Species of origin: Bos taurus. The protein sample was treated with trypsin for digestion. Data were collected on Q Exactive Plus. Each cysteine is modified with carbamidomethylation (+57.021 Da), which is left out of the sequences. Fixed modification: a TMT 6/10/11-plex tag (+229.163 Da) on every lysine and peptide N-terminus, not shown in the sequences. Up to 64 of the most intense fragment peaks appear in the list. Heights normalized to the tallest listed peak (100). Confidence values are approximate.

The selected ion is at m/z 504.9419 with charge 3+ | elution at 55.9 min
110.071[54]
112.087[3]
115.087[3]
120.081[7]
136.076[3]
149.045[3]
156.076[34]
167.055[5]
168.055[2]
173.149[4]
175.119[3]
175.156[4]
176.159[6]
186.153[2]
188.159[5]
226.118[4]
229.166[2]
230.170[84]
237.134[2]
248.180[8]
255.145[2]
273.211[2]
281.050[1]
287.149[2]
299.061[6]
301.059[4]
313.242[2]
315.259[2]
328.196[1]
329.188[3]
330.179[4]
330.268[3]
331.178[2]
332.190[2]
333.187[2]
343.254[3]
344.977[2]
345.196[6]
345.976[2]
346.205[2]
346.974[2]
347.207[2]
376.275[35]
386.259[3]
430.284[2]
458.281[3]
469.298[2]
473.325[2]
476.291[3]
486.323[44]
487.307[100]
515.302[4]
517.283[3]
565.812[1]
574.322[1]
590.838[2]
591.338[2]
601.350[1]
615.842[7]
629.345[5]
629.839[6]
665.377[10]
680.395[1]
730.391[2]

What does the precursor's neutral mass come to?
Applying (m/z − 1.00728) × 3 yields 1511.804 Da.

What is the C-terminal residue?
Histidine, symbol H.

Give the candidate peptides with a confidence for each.
DLGNTFRPQVH (prob. 0.99)

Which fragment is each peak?
156.08 [y1], 255.15 [y2], 345.20 [b1], 458.28 [b2], 515.30 [b3], 629.35 [b4], 730.39 [b5], 517.28 [b7^2], 565.81 [b8^2], 629.84 [b9^2], 237.13 [y2-18], 430.28 [a2], 487.31 [a3], 601.35 [a4], 226.12 [int. PQ], 110.07 [imm H], 112.09 [imm R-17], 120.08 [imm F], 230.17 [cleaved tag]